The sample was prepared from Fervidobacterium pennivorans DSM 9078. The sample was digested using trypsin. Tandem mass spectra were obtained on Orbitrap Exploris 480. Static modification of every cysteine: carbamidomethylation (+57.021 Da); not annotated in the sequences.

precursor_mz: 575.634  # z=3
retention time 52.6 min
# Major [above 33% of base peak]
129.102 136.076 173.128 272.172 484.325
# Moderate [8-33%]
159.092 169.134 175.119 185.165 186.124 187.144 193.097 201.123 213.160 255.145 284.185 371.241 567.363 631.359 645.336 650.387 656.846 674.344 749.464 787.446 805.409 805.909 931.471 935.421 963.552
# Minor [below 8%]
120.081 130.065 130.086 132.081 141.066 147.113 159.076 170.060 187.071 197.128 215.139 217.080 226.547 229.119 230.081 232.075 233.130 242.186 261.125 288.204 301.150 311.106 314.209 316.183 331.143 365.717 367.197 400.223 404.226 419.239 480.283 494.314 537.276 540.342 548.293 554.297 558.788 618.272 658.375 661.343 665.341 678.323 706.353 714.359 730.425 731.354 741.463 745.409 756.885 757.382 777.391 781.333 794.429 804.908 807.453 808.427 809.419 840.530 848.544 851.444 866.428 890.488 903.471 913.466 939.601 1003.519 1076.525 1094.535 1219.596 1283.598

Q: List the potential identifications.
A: SIIKTDSEGYM(ox)LVPR [very high, 99%]

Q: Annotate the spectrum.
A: 136.076: imm Y; 159.076: int(EG-CO); 169.134: int(VP-CO); 173.128: a2; 175.119: y1; 185.165: int(LV-CO); 186.124: y3 2+; 187.071: int(EG); 197.128: int(VP); 201.123: b2; 213.160: int(LV); 217.080: int(TD); 233.130: int(M(ox)L-CO); 242.186: int(IK); 255.145: y2-NH3; 261.125: int(M(ox)L); 272.172: y2; 284.185: y5-CH4SO 2+; 311.106: int(YM(ox)); 314.209: b3; 316.183: y5 2+; 371.241: y3; 484.325: y4; 567.363: y5-CH4SO; 631.359: y5; 658.375: b6; 706.353: y12 2+; 730.425: y6-CH4SO; 745.409: b7; 777.391: y6-NH3; 787.446: y7-CH4SO; 794.429: y6; 851.444: y7; 913.466: b9-H2O; 931.471: b9; 1003.519: y9-CH4SO; 1076.525: b10-H2O; 1094.535: b10; 1219.596: y11-CH4SO; 1283.598: y11